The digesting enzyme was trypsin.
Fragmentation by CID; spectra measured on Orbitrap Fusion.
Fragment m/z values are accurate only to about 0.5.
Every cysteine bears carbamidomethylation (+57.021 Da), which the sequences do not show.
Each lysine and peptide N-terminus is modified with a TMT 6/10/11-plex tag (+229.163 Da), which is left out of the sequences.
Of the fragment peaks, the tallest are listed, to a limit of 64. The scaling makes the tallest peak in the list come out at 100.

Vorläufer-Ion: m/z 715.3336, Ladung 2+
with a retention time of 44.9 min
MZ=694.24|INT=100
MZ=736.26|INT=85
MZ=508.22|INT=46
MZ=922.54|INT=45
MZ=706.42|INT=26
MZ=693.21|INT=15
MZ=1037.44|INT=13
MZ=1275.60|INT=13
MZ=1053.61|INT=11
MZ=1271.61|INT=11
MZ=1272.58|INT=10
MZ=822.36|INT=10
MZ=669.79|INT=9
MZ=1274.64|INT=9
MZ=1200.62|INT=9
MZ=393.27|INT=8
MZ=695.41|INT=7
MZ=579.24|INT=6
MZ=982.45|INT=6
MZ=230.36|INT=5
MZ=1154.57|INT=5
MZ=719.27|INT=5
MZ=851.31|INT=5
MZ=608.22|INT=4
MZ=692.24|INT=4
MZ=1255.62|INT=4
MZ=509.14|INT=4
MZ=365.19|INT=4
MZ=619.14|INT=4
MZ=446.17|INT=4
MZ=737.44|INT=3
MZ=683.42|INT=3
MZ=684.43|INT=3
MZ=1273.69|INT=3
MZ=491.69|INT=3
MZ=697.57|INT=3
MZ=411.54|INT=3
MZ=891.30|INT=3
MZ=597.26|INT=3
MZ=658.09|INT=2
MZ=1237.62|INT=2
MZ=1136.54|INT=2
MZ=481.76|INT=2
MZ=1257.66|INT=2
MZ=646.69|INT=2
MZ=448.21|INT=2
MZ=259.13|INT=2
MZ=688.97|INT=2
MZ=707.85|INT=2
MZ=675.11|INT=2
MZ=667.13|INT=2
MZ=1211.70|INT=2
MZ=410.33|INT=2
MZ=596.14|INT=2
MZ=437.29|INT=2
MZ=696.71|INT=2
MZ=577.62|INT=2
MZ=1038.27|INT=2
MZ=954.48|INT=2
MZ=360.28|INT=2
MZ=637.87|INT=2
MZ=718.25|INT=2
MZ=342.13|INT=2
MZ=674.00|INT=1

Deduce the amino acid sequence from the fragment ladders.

Precursor: m/z 715.3336; charge: 2+; neutral mass: 1428.653 Da.

y ions: C-terminus first, starting mass water plus a proton (19.018):
y(n) 448.21: +429.19 = a gap, not read here
y(n) 608.22: +160.01 = C(+57.02)
y(n) 736.26: +128.04 = Q
y(n) 851.31: +115.05 = D
y(n) 922.54: +71.23 = A
y(n) 1037.44: +114.90 = D
How far from the last y ion to MH+? 392.22 = Y with the terminal +229.16

b series, read from the N-terminus, beginning at a proton (1.007):
b1 393.27: +392.26 = Y with the terminal +229.16
b2 508.22: +114.95 = D
b3 579.24: +71.02 = A
b4 694.24: +115.00 = D
b5 822.36: +128.12 = Q
b6 982.45: +160.09 = C(+57.02)
b7 1053.61: +71.16 = A
b8 1154.57: +100.96 = T
b9 1255.62: +101.05 = T
The gap from the last b ion to the whole peptide (MH+, less water) is 156.03, which corresponds to R

The matched sequence, YDADQCATTR, has a theoretical mass of 1428.651 Da.

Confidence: secure
What each peak is: [(259.13, "y2-NH3"), (365.19, "a1"), (393.27, "b1"), (448.21, "y4"), (508.22, "b2"), (509.14, "b2+i"), (579.24, "b3"), (608.22, "y5"), (694.24, "b4"), (695.41, "b4+i"), (706.42, "precursor-H2O^2"), (719.27, "y6-NH3"), (736.26, "y6"), (737.44, "y6+i"), (822.36, "b5"), (851.31, "y7"), (922.54, "y8"), (982.45, "b6"), (1037.44, "y9"), (1038.27, "y9+i"), (1053.61, "b7"), (1136.54, "b8-H2O"), (1154.57, "b8"), (1237.62, "b9-H2O"), (1255.62, "b9")]